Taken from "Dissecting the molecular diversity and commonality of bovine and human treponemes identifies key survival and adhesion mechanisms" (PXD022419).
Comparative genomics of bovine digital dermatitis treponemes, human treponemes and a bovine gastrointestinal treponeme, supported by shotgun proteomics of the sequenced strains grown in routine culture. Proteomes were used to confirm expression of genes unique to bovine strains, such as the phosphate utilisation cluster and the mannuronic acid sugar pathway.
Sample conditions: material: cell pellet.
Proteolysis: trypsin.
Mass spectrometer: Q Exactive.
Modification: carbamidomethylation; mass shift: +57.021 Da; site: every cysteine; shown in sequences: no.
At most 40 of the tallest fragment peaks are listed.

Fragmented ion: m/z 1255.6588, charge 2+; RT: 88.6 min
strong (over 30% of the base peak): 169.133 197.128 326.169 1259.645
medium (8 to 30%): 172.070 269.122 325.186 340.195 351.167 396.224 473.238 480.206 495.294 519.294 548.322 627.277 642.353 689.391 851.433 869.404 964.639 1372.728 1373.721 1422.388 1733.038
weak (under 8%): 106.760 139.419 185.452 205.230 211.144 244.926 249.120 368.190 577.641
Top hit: GNPVEFPLNAVIPGWTEGLQLMK
Conf.: 90%
Alternatives: none
Modifications: none
Calculated mass: 2509.3039 Da
Precursor error: -0.3 ppm
Annotated peaks:
b2	172.070
b3	269.122
PLN internal	325.186
PVE internal	326.169
a4	340.195
b4-NH3	351.167
b4	368.190
PLNA internal	396.224
PVEF internal	473.238
b5-NH3	480.206
y4	519.294
b6-NH3	627.277
y6	689.391
y11	1259.645
y12	1372.728
y12 isotope	1373.721